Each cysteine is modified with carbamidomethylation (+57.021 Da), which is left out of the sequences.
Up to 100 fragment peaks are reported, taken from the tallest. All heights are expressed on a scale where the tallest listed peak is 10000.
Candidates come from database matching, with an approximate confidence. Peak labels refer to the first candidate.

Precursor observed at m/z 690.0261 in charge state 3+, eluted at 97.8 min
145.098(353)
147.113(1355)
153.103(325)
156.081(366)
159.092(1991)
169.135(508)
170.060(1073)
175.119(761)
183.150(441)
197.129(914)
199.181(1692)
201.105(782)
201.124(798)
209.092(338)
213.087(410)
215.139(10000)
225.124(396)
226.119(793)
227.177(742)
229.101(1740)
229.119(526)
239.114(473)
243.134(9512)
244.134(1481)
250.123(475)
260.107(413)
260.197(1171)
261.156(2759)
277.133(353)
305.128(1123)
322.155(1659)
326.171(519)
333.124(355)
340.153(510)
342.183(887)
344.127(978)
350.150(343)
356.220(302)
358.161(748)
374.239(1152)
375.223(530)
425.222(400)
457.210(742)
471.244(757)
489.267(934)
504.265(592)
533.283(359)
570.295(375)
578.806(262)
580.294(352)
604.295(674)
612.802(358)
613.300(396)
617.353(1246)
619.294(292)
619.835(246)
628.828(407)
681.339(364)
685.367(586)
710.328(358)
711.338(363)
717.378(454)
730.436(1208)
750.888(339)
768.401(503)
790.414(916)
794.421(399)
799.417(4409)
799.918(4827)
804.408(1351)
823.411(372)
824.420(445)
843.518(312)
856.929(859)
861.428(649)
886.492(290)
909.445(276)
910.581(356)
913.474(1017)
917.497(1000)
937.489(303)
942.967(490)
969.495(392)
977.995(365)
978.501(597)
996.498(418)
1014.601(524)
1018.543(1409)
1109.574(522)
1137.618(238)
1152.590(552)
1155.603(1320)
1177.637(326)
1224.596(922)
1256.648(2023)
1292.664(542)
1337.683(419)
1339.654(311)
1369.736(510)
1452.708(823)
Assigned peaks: 215.139 is a2, 243.134 is b2, 799.918 is y14^2+ isotope, 799.417 is y14^2+, 261.156 is y2, 1256.648 is y11, 229.101 is internal PM, 1018.543 is y9, 147.113 is y1, 804.408 is y7, 1155.603 is y10, 374.239 is y3, 913.474 is b8, 917.497 is y8, 344.127 is internal DPM, 489.267 is y4, 342.183 is internal PMI, 856.929 is y15^2+, 201.124 is internal LS, 201.105 is internal PM-28, 471.244 is b4, 358.161 is internal EID, 457.210 is internal IDPM, 604.295 is y5, 978.501 is y17^2+ isotope, 685.367 is y12^2+, 229.119 is internal ID, 326.171 is internal IDP, 340.153 is internal EID-18, 1369.736 is y12, 239.114 is internal TH, 717.378 is y6, 213.087 is internal DP, 628.828 is y11^2+, 225.124 is b2-18, 977.995 is y17^2+, 681.339 is internal PMITHT, 580.294 is internal PMITH, 750.888 is y13^2+, 356.220 is b3
Putative peptide: IEIDPMITHTLSLDDINK (99%)
Modified residues: none | Chemical formula: C90H150N22O31S | Neutral mass: 2067.056 Da
Probably mixed in: WYADDKDYGNLLLEDLK (3+), giving 260.197 is y2, 350.150 is b2, 375.223 is y3, 504.265 is y4, 617.353 is y5, 730.436 is y6, 843.518 is y7

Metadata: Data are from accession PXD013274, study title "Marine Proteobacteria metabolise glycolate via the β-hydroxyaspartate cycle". This one is from Paracoccus denitrificans PD1222. The sample: strain: PD1222; material: cells; time: mid-exponential phase; extract: SDS lysate, tryptic peptides (SP3). Digestion of the proteins employed trypsin. The measurements were made on Q Exactive.